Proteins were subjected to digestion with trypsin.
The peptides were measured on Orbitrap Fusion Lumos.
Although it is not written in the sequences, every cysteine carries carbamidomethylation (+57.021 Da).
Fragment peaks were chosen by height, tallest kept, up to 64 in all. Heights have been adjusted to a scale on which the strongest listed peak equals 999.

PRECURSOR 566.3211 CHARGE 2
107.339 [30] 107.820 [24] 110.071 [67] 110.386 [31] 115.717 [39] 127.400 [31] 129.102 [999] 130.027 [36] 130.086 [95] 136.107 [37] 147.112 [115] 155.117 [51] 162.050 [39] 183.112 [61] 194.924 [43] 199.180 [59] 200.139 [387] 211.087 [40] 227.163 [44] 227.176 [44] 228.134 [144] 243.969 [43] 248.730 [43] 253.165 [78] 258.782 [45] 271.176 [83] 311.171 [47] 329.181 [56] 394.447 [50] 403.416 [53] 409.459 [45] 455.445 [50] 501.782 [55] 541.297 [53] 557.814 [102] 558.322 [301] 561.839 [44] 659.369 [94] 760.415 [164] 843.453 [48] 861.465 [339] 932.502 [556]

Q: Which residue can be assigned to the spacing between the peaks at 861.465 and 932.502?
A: The separation is 71.037, consistent with alanine (A) at residue mass 71.037.

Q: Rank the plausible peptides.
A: {"AKATTTPSNLK": "99%"}

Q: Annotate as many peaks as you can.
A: 129.10 -> y1-H2O, 130.09 -> y1-NH3, 147.11 -> y1, 183.11 -> b2-NH3, 200.14 -> b2, 228.13 -> b5-H2O++, 253.17 -> b3-H2O, 271.18 -> b3, 541.30 -> y5-NH3, 558.32 -> y5, 659.37 -> y6, 760.42 -> y7, 843.45 -> y8-H2O, 861.47 -> y8, 932.50 -> y9

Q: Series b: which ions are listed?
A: b2 and b3.

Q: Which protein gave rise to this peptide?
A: peptidylprolyl isomerase (Fjoh_2367, A5FHB9), residues 238 to 248.

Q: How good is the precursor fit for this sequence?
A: With a calculated m/z of 566.3220, the error comes to -1.7 ppm.

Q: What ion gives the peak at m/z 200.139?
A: m/z 200.139 is due to b2, that is, the first 2 residues (AK), charge 1+.